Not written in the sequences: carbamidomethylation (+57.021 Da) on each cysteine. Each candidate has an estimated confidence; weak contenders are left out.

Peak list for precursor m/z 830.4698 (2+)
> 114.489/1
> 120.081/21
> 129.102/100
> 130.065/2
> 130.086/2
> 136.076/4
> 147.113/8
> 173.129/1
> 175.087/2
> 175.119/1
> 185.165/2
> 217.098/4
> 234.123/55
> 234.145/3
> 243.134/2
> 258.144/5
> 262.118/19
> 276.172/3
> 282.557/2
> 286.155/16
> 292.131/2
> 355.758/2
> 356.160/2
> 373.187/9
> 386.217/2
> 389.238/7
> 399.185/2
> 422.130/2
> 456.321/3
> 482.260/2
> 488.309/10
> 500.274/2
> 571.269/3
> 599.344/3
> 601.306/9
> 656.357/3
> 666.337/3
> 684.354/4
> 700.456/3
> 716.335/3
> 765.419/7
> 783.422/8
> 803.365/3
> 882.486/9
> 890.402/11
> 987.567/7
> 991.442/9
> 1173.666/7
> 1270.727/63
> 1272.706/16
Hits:
- NFKPSVGTELVVLEK - 99%
Modifications: none | Calculated monoisotopic mass: 1658.9243 Da | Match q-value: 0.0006 | Order not shown by the fragments: N1-F2, S5-V6, G7-E9, L10-V11, L13-E14
Matched peaks: 129.102 [y1-18], 1270.727 [y12], 234.123 [a2], 120.081 [imm. F], 262.118 [b2], 488.309 [y4], 373.187 [b3-17], 147.113 [y1], 987.567 [y9], 1173.666 [y11], 389.238 [y3], 258.144 [y2-18], 571.269 [int PSVGTE], 276.172 [int FK], 700.456 [y6], 130.086 [y1-17], 243.134 [int EL]

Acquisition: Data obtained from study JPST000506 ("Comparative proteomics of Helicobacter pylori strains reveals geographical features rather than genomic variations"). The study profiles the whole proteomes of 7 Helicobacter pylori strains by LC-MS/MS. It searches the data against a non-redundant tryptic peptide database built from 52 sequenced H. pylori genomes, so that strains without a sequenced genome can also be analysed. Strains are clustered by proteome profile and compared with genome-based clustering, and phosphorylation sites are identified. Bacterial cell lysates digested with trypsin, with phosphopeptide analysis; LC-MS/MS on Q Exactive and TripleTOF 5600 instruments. Sample details: organism: Helicobacter pylori. Protease used: trypsin.